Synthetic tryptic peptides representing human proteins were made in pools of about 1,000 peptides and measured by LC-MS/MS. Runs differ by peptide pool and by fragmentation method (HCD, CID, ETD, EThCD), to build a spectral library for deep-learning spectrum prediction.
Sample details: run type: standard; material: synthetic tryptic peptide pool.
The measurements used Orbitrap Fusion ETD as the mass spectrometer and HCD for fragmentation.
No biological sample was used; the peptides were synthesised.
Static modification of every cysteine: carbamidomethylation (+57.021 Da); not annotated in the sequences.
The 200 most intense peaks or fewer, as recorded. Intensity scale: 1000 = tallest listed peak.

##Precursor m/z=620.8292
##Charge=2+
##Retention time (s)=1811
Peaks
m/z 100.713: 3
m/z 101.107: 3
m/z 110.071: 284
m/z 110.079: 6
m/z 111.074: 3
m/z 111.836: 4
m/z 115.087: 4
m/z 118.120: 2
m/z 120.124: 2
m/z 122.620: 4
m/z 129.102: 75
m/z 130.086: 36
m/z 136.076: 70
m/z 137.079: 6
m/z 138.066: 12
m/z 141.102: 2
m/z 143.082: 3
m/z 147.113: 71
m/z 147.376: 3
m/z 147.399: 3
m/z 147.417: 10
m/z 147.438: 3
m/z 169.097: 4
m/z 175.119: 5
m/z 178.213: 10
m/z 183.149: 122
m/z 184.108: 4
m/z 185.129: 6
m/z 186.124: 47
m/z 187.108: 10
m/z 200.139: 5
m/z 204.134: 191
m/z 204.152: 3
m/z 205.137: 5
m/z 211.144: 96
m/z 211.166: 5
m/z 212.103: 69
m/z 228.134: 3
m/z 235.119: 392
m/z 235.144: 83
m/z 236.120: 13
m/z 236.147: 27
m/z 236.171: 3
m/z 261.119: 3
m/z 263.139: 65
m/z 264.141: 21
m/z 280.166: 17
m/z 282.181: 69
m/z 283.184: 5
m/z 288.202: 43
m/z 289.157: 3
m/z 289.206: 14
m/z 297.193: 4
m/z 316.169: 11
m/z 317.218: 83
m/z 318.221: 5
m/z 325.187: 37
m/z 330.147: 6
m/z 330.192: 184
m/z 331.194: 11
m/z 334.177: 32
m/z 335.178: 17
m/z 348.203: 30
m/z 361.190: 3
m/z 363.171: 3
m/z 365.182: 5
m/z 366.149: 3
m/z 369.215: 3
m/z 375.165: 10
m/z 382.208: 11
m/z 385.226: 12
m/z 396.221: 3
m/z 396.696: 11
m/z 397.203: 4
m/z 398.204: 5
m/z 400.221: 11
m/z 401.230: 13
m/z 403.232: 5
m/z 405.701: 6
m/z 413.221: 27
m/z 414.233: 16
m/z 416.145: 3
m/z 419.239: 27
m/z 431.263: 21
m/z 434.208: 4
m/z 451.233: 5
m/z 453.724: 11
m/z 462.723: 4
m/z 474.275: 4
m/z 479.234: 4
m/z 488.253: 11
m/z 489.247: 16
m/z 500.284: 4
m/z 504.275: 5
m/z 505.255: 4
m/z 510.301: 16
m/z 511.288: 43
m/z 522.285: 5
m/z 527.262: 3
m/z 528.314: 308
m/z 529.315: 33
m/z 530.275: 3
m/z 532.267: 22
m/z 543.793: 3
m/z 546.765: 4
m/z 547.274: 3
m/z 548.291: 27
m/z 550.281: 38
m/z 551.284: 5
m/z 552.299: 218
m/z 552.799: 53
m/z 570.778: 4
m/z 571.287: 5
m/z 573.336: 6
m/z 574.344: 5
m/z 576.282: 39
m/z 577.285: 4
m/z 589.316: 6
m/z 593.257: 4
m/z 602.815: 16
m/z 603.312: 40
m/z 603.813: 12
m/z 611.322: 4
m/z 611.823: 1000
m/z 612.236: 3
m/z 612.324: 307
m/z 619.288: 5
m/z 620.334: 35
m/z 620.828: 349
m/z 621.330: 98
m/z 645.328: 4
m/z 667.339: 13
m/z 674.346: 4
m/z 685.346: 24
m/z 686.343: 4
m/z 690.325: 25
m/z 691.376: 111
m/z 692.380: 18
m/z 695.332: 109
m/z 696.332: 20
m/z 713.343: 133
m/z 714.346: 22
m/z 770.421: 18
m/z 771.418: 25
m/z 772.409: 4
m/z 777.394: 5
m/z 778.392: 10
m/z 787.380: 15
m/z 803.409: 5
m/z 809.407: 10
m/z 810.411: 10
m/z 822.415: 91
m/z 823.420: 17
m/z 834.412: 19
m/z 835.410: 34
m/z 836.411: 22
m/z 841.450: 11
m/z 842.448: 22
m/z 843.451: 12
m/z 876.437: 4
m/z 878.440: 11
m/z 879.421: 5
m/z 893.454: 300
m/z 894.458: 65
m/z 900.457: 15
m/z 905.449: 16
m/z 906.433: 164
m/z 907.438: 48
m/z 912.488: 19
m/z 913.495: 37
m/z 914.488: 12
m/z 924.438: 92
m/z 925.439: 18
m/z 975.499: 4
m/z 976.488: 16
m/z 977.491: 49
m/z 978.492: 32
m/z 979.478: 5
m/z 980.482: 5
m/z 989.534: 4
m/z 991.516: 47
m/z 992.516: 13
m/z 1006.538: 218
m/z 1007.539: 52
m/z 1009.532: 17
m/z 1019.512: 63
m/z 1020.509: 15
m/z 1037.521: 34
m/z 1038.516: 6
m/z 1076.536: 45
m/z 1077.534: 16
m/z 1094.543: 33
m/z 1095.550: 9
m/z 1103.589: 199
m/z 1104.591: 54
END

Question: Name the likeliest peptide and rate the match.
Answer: HPLAMYPNLGK
Confidence in the match: 99%

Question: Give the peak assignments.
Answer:
101.107,imm K
110.071,imm H
111.074,imm H iso1
129.102,y1-18
130.086,y1-17
136.076,imm Y
137.079,imm Y iso1
147.113,y1
183.149,int. PL-28
184.108,int. PN-28
185.129,int. LA
186.124,y2-18
187.108,y2-17
200.139,int. NL-28
204.134,y2
205.137,y2 iso1
211.144,int. PL
212.103,int. PN
228.134,int. NL
235.119,b2
236.120,b2 iso1
261.119,int. YP
282.181,int. PLA
283.184,int. PLA iso1
316.169,int. LAM
317.218,y3
318.221,y3 iso1
325.187,int. PNL
330.192,b3-18
331.194,b3-18 iso1
348.203,b3
366.149,int. AMY
375.165,int. YPN
382.208,int. PNLG
396.696,b7-18^2
397.203,b7-18^2 iso1
401.230,b4-18
405.701,b7^2
413.221,int. PLAM
414.233,y4-17
419.239,b4
431.263,y4
462.723,b8^2
479.234,int. LAMY
488.253,int. YPNL
511.288,y5-17
522.285,a5
528.314,y5
529.315,y5 iso1
532.267,b5-18
550.281,b5
551.284,b5 iso1
552.299,y10^2
552.799,y10^2 iso1
576.282,int. PLAMY
577.285,int. PLAMY iso1
611.823,parent-18^2
612.324,parent-18^2 iso1
620.828,parent^2
621.330,parent^2 iso1
674.346,y6-17
685.346,a6
686.343,a6 iso1
691.376,y6
692.380,y6 iso1
695.332,b6-18
696.332,b6-18 iso1
713.343,b6
714.346,b6 iso1
822.415,y7
823.420,y7 iso1
893.454,y8
894.458,y8 iso1
906.433,b8-18
907.438,b8-18 iso1
924.438,b8
925.439,b8 iso1
1006.538,y9
1007.539,y9 iso1
1009.532,a9
1019.512,b9-18
1020.509,b9-18 iso1
1037.521,b9
1038.516,b9 iso1
1076.536,b10-18
1077.534,b10-18 iso1
1094.543,b10
1095.550,b10 iso1
1103.589,y10
1104.591,y10 iso1

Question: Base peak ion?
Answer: The ion parent-18^2 accounts for m/z 611.823: the whole peptide after loss of water.

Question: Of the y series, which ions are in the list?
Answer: y1, y2, y3, y4, y5, y6, y7, y8, y9 and y10.